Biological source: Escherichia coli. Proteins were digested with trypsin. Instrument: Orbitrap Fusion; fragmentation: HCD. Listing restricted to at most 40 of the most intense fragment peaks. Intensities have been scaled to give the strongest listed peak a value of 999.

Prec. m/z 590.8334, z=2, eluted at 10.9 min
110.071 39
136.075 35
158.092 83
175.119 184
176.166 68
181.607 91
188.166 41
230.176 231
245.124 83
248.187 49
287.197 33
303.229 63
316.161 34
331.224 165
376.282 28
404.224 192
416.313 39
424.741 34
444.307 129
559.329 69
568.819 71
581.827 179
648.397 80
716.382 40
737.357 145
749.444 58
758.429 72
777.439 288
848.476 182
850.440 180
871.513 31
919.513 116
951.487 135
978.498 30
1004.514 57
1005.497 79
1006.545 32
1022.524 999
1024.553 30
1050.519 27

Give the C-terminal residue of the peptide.
Arginine (R)

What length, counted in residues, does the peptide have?
Its length is 9 residues.

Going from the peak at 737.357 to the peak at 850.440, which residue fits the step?
The distance between the peaks is 113.083, which fits the residue mass of leucine or isoleucine (L/I), 113.084.

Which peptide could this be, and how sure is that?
{"(+229.16)-TIFGEAASR": "99%"}

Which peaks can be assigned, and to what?
158.092 y1-NH3, 175.119 y1, 245.124 y2-NH3, 303.229 a1, 316.161 y3-NH3, 331.224 b1, 404.224 y4, 416.313 a2, 444.307 b2, 581.827 prec-H2O++, 648.397 b4, 737.357 y7, 749.444 a5, 777.439 b5, 848.476 b6, 850.440 y8, 919.513 b7, 1006.545 b8

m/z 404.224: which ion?
The peak at m/z 404.224 is y4: the last 4 residues (AASR), charge 1+.

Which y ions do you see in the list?
y1, y4, y7 and y8.

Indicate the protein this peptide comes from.
3-oxoacyl-[acyl-carrier-protein] synthase 2 (fabF, P0AAI7), residues 321 to 329.

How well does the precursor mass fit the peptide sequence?
The deviation from the calculated m/z of 590.8298 is +6.1 ppm.